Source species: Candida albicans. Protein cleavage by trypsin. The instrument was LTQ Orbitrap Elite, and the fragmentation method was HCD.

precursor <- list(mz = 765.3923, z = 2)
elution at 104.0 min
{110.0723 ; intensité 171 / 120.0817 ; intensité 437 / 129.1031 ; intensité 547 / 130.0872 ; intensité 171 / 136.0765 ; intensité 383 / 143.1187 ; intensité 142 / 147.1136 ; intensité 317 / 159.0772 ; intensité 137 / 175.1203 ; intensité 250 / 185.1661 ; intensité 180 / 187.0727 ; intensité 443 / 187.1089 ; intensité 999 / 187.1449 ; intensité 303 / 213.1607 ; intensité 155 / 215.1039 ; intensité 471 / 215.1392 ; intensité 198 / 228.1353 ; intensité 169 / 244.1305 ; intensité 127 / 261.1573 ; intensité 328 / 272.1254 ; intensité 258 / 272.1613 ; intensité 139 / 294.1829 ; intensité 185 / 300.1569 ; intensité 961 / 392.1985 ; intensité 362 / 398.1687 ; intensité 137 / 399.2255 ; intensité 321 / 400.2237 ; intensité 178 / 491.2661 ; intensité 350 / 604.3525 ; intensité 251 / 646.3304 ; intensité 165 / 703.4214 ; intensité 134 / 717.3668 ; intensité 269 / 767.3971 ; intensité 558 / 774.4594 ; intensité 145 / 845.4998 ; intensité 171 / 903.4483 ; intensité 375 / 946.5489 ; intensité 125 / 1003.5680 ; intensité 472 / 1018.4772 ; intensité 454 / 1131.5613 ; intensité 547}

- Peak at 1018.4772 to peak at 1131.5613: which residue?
  Between the peaks lies a gap of 113.0841, matching leucine or isoleucine (L/I), for which the residue mass is 113.0841.

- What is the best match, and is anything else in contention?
  1) DALVIDWANTQQR (very high)

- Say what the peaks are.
  159.0772 a2+ | 175.1203 y1+ | 187.0727 b2+ | 272.1613 a3+ | 300.1569 b3+ | 399.2255 b4+ | 646.3304 y5+ | 717.3668 y6+ | 903.4483 y7+ | 1018.4772 y8+ | 1131.5613 y9+

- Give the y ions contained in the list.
  y1, y5, y6, y7, y8 and y9.

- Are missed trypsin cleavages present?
  No, none.

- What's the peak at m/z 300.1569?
  m/z 300.1569 corresponds to b3+, i.e. the first 3 residues (DAL), charge 1+.